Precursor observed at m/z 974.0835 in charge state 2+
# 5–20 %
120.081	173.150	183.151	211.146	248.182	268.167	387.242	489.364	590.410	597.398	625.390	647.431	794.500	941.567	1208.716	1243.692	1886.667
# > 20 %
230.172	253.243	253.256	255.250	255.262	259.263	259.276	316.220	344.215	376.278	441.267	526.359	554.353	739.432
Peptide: (+229.16)-NPLANPGLFFGTLK(+229.16) (confidence 0.99)
Formula: C87[13C]8H149N19[15N]2O22
Error: +6.6 ppm
Backbone bonds with an ion: 11 of 13
Organism: Mytilus galloprovincialis
Observed mass: 1946.152 Da
Stretches of unproven order: P6-L8
Explained peaks: 120.081 -> imm. F, 230.172 -> whole tag, 268.167 -> internal PGL, 316.220 -> a1, 344.215 -> b1, 376.278 -> y1, 441.267 -> b2, 489.364 -> y2, 526.359 -> a3, 554.353 -> b3, 590.410 -> y3, 597.398 -> a4, 625.390 -> b4, 647.431 -> y4, 739.432 -> b5, 794.500 -> y5, 941.567 -> y6

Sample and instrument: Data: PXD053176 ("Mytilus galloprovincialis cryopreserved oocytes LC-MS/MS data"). This sample is of Mytilus galloprovincialis origin. Sample details: material: oocytes; multiplexed conditions: seawater control, DMSO 1.5 M, ethylene glycol 1.5 M, each cryoprotectant with flash freezing or monitored slow freezing; fraction: 8. Proteins were digested with trypsin. Instrument: LTQ Orbitrap Elite.